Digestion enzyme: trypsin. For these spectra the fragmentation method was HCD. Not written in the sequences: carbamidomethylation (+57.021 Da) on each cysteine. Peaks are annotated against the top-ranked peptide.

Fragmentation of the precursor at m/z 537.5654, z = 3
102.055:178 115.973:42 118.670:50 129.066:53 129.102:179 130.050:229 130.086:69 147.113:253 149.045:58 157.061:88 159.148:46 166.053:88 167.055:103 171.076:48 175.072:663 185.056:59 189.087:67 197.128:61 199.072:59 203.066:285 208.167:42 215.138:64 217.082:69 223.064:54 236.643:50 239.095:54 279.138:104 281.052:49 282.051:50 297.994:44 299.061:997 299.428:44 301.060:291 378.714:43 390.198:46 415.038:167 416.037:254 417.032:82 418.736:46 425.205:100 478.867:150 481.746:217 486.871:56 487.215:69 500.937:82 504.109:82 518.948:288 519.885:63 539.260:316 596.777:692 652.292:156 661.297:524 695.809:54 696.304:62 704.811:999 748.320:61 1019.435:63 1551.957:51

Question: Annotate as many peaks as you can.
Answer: 147.113 = y1 +K | 390.198 = y3 +NE | 425.205 = y7 2+ | 481.746 = y8 2+ +I | 539.260 = y9 2+ +D | 596.777 = y10 2+ +D | 661.297 = y11 2+ +E | 704.811 = y12 2+ +S | 748.320 = y13 2+ +S | 203.066 = b2 +DS | 129.102 = y1-H2O | 130.086 = y1-NH3 | 652.292 = y11-H2O 2+ | 695.809 = y12-H2O 2+ | 696.304 = y12-NH3 2+ | 185.056 = b2-H2O | 175.072 = a2 | 189.087 = int(SE-CO) | 199.072 = int(SE-H2O) | 217.082 = int(SE) | 102.055 = imm E

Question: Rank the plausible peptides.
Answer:
1. DSSEDDISRSENEK (0.99)

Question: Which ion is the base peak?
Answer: m/z 704.811 is due to y12 2+, that is, the last 12 residues (SEDDISRSENEK), charge 2+.